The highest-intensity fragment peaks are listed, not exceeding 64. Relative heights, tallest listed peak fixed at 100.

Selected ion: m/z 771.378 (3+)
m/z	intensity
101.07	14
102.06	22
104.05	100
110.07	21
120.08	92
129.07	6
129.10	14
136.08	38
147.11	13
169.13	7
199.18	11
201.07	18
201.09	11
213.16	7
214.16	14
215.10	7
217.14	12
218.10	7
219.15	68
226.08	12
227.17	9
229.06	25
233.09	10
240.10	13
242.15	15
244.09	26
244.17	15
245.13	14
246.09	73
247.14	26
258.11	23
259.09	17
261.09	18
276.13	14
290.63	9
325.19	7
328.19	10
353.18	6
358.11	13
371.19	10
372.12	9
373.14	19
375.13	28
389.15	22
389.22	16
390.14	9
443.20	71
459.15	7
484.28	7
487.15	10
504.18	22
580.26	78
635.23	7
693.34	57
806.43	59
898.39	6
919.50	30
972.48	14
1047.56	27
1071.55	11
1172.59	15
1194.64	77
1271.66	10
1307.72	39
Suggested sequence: MNEEMEQIIFQIILHGGN(-17.03)GR
Match confidence: likely, 70%
Competing matches: anything else (long shot, 30%)
Neutral mass: 2311.112 Da
Peak labels:
101.07	14	immonium Q
102.06	22	immonium E
104.05	100	immonium M
110.07	21	immonium H
120.08	92	immonium F
129.07	6	?
129.10	14	?
136.08	38	?
147.11	13	?
169.13	7	?
199.18	11	int. II-CO
201.07	18	?
201.09	11	?
213.16	7	?
214.16	14	int. QI-CO
215.10	7	?
217.14	12	?
218.10	7	a2
219.15	68	?
226.08	12	int. NE-H2O
227.17	9	int. II
229.06	25	b2-NH3
233.09	10	int. EM-CO
240.10	13	int. EQ-H2O
242.15	15	int. QI
244.09	26	int. NE
244.17	15	?
245.13	14	?
246.09	73	b2
247.14	26	?
258.11	23	int. EQ
259.09	17	int. EE
261.09	18	int. EM
276.13	14	int. FQ
290.63	9	y6++
325.19	7	?
328.19	10	?
353.18	6	int. EQI-H2O
358.11	13	b3-NH3
371.19	10	int. EQI
372.12	9	?
373.14	19	int. NEE
375.13	28	b3
389.15	22	int. MEQ
389.22	16	int. IFQ
390.14	9	?
443.20	71	y5
459.15	7	?
484.28	7	?
487.15	10	b4-NH3
504.18	22	b4
580.26	78	y6
635.23	7	?
693.34	57	y7
806.43	59	y8
898.39	6	?
919.50	30	?
972.48	14	?
1047.56	27	?
1071.55	11	?
1172.59	15	?
1194.64	77	y11
1271.66	10	?
1307.72	39	y12

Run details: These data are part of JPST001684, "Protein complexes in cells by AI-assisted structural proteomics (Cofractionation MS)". The sample comes from Bacillus subtilis subsp. subtilis str. 168. Conditions of this sample: strain: 168. Digested with trypsin. The peptides were measured on Q Exactive.